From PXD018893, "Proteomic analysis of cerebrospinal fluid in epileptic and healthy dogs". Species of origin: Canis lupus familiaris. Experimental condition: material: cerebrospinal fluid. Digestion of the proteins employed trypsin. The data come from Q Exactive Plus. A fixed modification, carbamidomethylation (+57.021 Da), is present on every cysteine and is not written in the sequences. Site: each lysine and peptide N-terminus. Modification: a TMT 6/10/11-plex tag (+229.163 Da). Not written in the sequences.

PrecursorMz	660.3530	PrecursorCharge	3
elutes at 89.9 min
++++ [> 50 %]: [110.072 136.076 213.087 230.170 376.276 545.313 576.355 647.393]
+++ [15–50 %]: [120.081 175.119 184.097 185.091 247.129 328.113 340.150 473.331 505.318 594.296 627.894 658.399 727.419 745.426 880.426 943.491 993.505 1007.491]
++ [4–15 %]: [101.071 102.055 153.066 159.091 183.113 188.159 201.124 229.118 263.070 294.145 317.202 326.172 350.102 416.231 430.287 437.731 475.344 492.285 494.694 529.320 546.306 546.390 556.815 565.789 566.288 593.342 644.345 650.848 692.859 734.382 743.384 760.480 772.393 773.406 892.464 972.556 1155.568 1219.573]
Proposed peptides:
1. SLDLSM[Oxidation]DPDLAAEK (confident, 99%)
Modified residues: oxidation on M6 | Chemical formula: C79[13C]8H145N17[15N]2O30S | Calculated monoisotopic mass: 1978.0335 Da | Mass error: +1.9 ppm | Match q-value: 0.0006 | Protein's organism: Canis lupus | Precursor neutral mass: 1978.037 Da | Order taken from the database: P8-D9
Peaks accounted for:
mz,ion
102.055,imm(E)
230.170,cleaved tag
317.202,b1
326.172,internal-PDL
328.113,internal-DPD
350.102,internal-SM[Oxidation]D
376.276,y1
430.287,b2
505.318,y2
545.313,b3
576.355,y3
647.393,y4
658.399,b4
727.419,b5-H2O
745.426,b5
760.480,y5
892.464,b6
943.491,b7-CH4SO
972.556,y7
1007.491,b7
1155.568,b9-CH4SO
1219.573,b9